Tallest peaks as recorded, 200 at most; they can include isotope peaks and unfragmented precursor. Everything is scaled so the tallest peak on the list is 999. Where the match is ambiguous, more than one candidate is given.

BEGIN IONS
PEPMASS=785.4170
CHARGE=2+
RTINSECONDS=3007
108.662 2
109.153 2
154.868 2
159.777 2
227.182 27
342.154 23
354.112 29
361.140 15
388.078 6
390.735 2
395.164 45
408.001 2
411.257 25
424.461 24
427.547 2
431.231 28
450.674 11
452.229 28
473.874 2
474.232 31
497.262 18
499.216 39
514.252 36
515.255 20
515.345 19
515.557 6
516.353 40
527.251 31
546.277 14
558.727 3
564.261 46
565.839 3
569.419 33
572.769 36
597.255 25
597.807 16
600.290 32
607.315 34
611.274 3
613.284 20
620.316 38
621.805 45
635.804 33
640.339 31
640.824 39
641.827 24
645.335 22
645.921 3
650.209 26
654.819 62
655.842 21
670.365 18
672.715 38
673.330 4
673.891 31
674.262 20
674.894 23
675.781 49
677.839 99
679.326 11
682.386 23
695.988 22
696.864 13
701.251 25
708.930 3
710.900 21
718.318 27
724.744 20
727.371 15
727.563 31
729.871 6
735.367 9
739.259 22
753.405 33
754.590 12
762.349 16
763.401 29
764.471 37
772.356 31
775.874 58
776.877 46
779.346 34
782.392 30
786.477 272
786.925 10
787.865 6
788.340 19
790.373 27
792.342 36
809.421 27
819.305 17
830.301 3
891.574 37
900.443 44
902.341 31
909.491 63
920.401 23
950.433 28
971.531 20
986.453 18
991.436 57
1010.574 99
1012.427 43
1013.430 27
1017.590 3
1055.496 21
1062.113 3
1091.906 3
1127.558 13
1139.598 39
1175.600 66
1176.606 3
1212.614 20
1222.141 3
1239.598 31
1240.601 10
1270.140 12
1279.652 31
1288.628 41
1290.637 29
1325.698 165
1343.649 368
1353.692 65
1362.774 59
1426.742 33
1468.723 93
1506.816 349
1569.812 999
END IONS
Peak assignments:
515.35: y(5)
390.74: y(7)²⁺
1010.57: y(9)
1139.60: y(10)
1343.65: y(12)
431.23: b(4)
790.37: b(7)
1055.50: b(9)
1239.60: b(11)
620.32: b(11)²⁺
497.26: y(9)-NH3²⁺
1279.65: y(12)-CH4SO
772.36: b(7)-H2O
1175.60: b(11)-CH4SO
1176.61: b(11)-CH4SO iso1
1240.60: b(11) iso1
Assignment: LLGM[Oxidation]ETEHQALLAK
Est. probability: 0.90
Other contenders: none
Chemical formula: C68H116N18O22S | Theoretical neutral mass: 1568.8232 Da | Matched intensity: 16% | Backbone bonds with an ion: 6 of 13 | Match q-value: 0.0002 | Order taken from the database: G3-M4, T6-E7, H8-Q9, A10-L11, L12-K14

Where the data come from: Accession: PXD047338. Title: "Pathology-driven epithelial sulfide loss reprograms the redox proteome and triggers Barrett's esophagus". Source organism: Homo sapiens. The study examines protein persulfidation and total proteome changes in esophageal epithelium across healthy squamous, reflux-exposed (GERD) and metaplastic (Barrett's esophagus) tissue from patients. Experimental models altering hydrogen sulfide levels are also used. Sample details: material: esophageal biopsy. Peptides were generated by digestion with trypsin. The data come from timsTOF Pro 2.